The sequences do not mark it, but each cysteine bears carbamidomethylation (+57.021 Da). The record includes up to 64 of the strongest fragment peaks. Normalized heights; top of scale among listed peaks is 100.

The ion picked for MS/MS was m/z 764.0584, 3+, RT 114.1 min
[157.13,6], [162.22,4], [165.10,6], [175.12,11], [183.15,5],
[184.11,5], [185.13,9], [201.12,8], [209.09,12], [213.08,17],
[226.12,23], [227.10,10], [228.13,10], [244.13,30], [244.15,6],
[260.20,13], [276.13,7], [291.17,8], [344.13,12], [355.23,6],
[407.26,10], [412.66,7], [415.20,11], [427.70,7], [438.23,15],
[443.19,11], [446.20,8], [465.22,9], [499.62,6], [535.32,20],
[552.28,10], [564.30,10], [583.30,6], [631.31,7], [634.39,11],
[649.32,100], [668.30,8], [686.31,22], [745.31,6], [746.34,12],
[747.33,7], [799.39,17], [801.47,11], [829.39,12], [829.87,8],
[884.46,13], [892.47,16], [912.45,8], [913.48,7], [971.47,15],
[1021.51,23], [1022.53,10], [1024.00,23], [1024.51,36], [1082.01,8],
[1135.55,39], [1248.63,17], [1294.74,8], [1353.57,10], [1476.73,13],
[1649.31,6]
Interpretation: KDPDMVKDIINEEEVQFLK (0.99)
Chemical formula: C101H164N24O34S
Precursor mass error: -1.3 ppm
Matched intensity: 49%
Bonds covered: 12 of 18
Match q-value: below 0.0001
Precursor neutral mass: 2289.153 Da
Order not shown by the fragments: K1-D2, P3-V6, L18-K19
Peak annotations:
260.20,y2
407.26,y3
535.32,y4
634.39,y5
892.47,y7
1021.51,y8
1135.55,y9
1248.63,y10
1476.73,y12
1024.00,y17 2+
244.13,b2
686.31,b6
465.22,b8 2+
438.23,y7-NH3 2+
226.12,b2-H2O
227.10,b2-NH3
668.30,b6-H2O
1024.51,b9-H2O
213.08,DP internal
228.13,IN internal
276.13,QF internal
344.13,PDM internal
443.19,PDMV internal

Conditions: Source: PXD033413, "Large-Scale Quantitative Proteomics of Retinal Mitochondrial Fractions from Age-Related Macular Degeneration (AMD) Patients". The sample under study is from Homo sapiens. Conditions of this sample: material: retinal pigment epithelium, organelle-enriched fraction; clinical group: early AMD (Minnesota Grading System stage 2). Protease for the digest: trypsin. Tandem mass spectra were obtained on Orbitrap Fusion Lumos.